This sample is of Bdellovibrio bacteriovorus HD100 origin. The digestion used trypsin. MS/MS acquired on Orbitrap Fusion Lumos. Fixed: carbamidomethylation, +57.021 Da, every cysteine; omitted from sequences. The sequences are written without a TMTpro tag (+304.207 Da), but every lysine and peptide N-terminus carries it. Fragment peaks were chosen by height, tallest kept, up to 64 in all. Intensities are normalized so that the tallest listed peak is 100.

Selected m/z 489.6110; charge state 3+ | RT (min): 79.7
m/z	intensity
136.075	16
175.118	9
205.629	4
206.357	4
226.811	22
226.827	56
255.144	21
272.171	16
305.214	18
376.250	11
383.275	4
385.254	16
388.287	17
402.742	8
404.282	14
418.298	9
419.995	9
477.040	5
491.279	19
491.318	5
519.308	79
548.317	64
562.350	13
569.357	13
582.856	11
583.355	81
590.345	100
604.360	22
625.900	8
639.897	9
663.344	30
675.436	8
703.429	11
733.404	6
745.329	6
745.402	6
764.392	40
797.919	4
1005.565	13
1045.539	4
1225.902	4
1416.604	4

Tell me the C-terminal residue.
Arginine, symbol R.

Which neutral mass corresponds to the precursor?
1465.811 Da = 3 × (m/z − 1.00728).

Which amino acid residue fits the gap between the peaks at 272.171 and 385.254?
Between the peaks lies a gap of 113.083, matching leucine or isoleucine (L/I), for which the residue mass is 113.084.

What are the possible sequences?
VDAITDYLPR
Match confidence: confident

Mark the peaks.
136.075 (immonium Y) | 175.118 (y1+) | 255.144 (y2-NH3+) | 272.171 (y2+) | 305.214 (tag ion) | 385.254 (y3+) | 404.282 (b1+) | 491.318 (a2+) | 519.308 (b2+) | 548.317 (y4+) | 562.350 (a3+) | 590.345 (b3+) | 663.344 (y5+) | 675.436 (a4+) | 703.429 (b4+) | 764.392 (y6+)

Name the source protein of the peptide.
Uncharacterized protein (Bd2356, Q6MKN2), residues 203 to 212.

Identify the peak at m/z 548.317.
What appears at m/z 548.317 is y4+, namely the last 4 residues (YLPR), charge 1+.

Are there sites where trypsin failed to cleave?
There are none.